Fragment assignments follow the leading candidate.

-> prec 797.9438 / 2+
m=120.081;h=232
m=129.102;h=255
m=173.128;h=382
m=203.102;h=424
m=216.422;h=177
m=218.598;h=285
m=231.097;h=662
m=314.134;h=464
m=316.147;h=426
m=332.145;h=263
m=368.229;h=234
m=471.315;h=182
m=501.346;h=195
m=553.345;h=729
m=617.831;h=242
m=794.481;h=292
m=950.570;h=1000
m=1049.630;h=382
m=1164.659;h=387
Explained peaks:
203.102 a2
231.097 b2
314.134 b3-H2O
316.147 TVD internal
332.145 b3
368.229 y3-NH3
553.345 y5
794.481 y7
950.570 y9
1049.630 y10
1164.659 y11
Proposed sequence: TETVDVGVQIPAPLR (prob. 0.99)
Molecular formula: C70H119N19O23 | Calculated mass: 1593.8726 Da | Intensity explained: 73% | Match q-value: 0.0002 | Residues the ladder does not order: T1-E2, G7-V8, Q9-I10, P11-R15

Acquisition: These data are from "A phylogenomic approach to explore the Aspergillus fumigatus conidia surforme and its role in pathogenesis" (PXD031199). The sample was digested using trypsin. Note that the instrument was Q Exactive HF.